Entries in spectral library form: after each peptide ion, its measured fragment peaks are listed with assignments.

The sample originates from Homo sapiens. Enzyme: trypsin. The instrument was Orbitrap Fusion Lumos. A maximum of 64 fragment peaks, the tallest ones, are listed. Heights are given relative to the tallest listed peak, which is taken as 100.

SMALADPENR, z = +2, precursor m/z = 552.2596
* (104.053, 1) [M immonium]
* (110.071, 1)
* (120.081, 1)
* (129.102, 2)
* (136.075, 1)
* (143.081, 26)
* (157.133, 11) [int. AL-CO]
* (157.147, 1)
* (175.119, 4) [y1]
* (185.128, 8) [int. AL]
* (191.085, 40) [a2]
* (201.123, 2)
* (203.085, 2) [int. MA]
* (215.139, 2)
* (219.080, 38) [b2]
* (243.134, 1)
* (245.095, 2)
* (256.165, 2) [int. ALA]
* (272.106, 2) [b3-H2O]
* (272.135, 1) [y2-NH3]
* (289.162, 9) [y2]
* (290.117, 42) [b3]
* (300.152, 1)
* (316.132, 1)
* (322.188, 3)
* (361.154, 2)
* (371.193, 2) [int. ALAD]
* (375.206, 2) [a4]
* (385.192, 2) [b4-H2O]
* (403.202, 4) [b4]
* (422.703, 2)
* (431.708, 4)
* (474.235, 1) [b5]
* (497.244, 1) [y4-H2O]
* (498.233, 4) [y4-NH3]
* (515.258, 100) [y4]
* (584.839, 1)
* (607.285, 2)
* (613.258, 2) [y5-NH3]
* (630.285, 19) [y5]
* (701.321, 43) [y6]
* (730.391, 1)
* (765.352, 1)
* (814.405, 23) [y7]
* (862.409, 3)
* (885.441, 38) [y8]
* (893.452, 1)
Probability correct: 99%

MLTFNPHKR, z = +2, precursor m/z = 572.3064
* (110.071, 10) [H immonium]
* (120.080, 100) [F immonium]
* (129.102, 14)
* (130.086, 6)
* (133.043, 8)
* (136.075, 13)
* (147.112, 8)
* (165.102, 42)
* (172.114, 6)
* (175.118, 24) [y1]
* (178.193, 11)
* (185.164, 27)
* (189.087, 10)
* (191.117, 9)
* (193.096, 9)
* (200.102, 8)
* (213.159, 6)
* (217.081, 19)
* (217.136, 37) [a2]
* (221.128, 6)
* (245.130, 13) [b2]
* (251.150, 6)
* (288.120, 6)
* (291.082, 5)
* (301.095, 8)
* (303.214, 5) [y2]
* (308.105, 7)
* (312.175, 8)
* (346.179, 5) [b3]
* (377.115, 5)
* (416.181, 5)
* (426.223, 8)
* (450.247, 11) [y7 2+]
* (470.238, 6)
* (506.788, 6) [y8 2+]
* (537.324, 27) [y4]
* (551.231, 7)
* (554.280, 10)
* (562.823, 8)
* (563.318, 6)
* (563.812, 6)
* (651.364, 14) [y5]
* (703.800, 10)
* (714.309, 19)
* (720.384, 6)
* (746.363, 6)
* (754.378, 5)
* (781.404, 5) [y6-NH3]
* (798.435, 18) [y6]
* (801.365, 8)
* (826.324, 8)
* (843.350, 18)
* (867.468, 7)
* (899.482, 38) [y7]
* (901.515, 5)
* (924.461, 8)
* (929.403, 5)
* (930.403, 26)
* (990.420, 25)
* (991.419, 26)
* (992.409, 6)
* (1012.565, 10) [y8]
* (1016.450, 5)
* (1118.476, 8)
Probability correct: 99%

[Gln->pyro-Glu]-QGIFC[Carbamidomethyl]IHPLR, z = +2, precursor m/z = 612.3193
* (120.080, 92) [F immonium]
* (127.020, 10)
* (129.101, 24)
* (129.508, 10)
* (136.075, 38)
* (143.118, 19)
* (147.113, 28)
* (151.597, 12)
* (159.091, 26)
* (171.111, 14)
* (173.128, 12)
* (175.118, 24) [y1]
* (185.168, 11)
* (187.144, 30)
* (199.179, 16)
* (205.095, 13)
* (207.112, 17)
* (237.123, 43)
* (265.118, 16) [b3-NH3]
* (281.204, 15)
* (385.255, 100) [y3]
* (387.202, 21)
* (429.213, 28) [b4]
* (431.046, 17)
* (446.240, 23)
* (472.252, 18)
* (498.230, 28)
* (522.315, 73) [y4]
* (589.246, 17) [b5]
* (594.783, 24)
* (603.795, 27)
* (635.399, 36) [y5]
* (694.347, 18)
* (695.338, 18)
* (724.351, 16)
* (773.384, 16)
* (777.393, 35)
* (779.325, 19)
* (795.425, 44) [y6]
* (808.421, 30)
* (876.494, 17)
* (906.434, 23)
* (965.389, 20)
* (1009.510, 16)
Probability correct: 99%

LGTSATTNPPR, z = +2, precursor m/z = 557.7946
* (110.071, 13)
* (129.102, 32)
* (130.085, 10)
* (131.082, 5) [int. GT-CO]
* (143.117, 6) [a2]
* (147.112, 16)
* (159.076, 8) [int. GT]
* (161.092, 6)
* (171.076, 9)
* (171.112, 19) [b2]
* (175.118, 15) [y1]
* (183.112, 6)
* (185.164, 48)
* (213.159, 23)
* (226.153, 8)
* (232.139, 12)
* (242.112, 6)
* (254.150, 7) [b3-H2O]
* (258.143, 5)
* (272.163, 16) [b3]
* (284.197, 5)
* (299.135, 9)
* (311.171, 6)
* (315.165, 6)
* (326.898, 5)
* (341.182, 6) [b4-H2O]
* (352.197, 5) [y3-NH3]
* (369.224, 48) [y3]
* (393.216, 14)
* (413.217, 7) [y8-H2O 2+]
* (449.283, 5)
* (483.261, 17) [y4]
* (485.248, 7)
* (492.249, 16) [y10-H2O 2+]
* (505.823, 12)
* (515.764, 9)
* (521.761, 9)
* (523.419, 5)
* (540.283, 7)
* (548.793, 14) [parent-H2O 2+]
* (560.279, 6)
* (584.313, 34) [y5]
* (631.313, 10)
* (685.361, 62) [y6]
* (716.384, 9)
* (718.347, 18)
* (718.869, 7)
* (738.391, 7) [y7-H2O]
* (756.397, 52) [y7]
* (768.395, 9)
* (769.442, 7)
* (785.433, 7)
* (801.472, 6)
* (832.391, 25)
* (843.427, 45)
* (870.450, 8)
* (872.486, 7)
* (886.399, 12)
* (903.426, 100)
* (914.521, 9)
* (944.479, 8) [y9]
* (984.504, 6)
* (985.553, 13)
* (1001.499, 31) [y10]
Probability correct: 99%

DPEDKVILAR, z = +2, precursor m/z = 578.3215
* (110.071, 7)
* (129.102, 22)
* (130.086, 4)
* (136.075, 7)
* (147.112, 10)
* (175.118, 17) [y1]
* (185.091, 13) [a2]
* (199.107, 7) [int. PE-CO]
* (200.137, 3)
* (201.123, 4)
* (213.086, 10) [b2]
* (218.149, 5)
* (219.527, 3)
* (226.118, 6)
* (227.102, 11) [int. PE]
* (246.156, 6) [y2]
* (246.181, 3)
* (258.090, 5)
* (316.162, 3)
* (324.120, 5) [b3-H2O]
* (331.237, 3)
* (342.130, 15) [b3]
* (359.140, 3)
* (359.240, 9) [y3]
* (360.141, 6)
* (441.195, 5)
* (450.164, 15)
* (451.813, 3)
* (457.156, 8) [b4]
* (459.208, 4)
* (463.277, 7) [y8-H2O 2+]
* (470.222, 6) [int. PEDK]
* (472.324, 23) [y4]
* (502.799, 3)
* (503.701, 9)
* (511.805, 3) [y9-H2O 2+]
* (516.715, 3)
* (520.808, 100) [y9 2+]
* (535.255, 3)
* (547.283, 15)
* (551.286, 3)
* (569.307, 8)
* (569.813, 8) [parent-NH3 2+]
* (571.393, 31) [y5]
* (594.269, 4)
* (606.295, 4)
* (635.794, 3)
* (649.305, 3)
* (684.316, 4) [b6]
* (699.487, 19) [y6]
* (719.374, 6)
* (729.385, 3)
* (775.399, 7)
* (809.424, 6)
* (809.913, 4)
* (814.513, 36) [y7]
* (845.385, 3)
* (848.414, 6)
* (918.467, 3)
* (934.437, 3)
* (943.556, 24) [y8]
* (955.442, 3)
* (1042.459, 3)
* (1121.958, 3)
Probability correct: 99%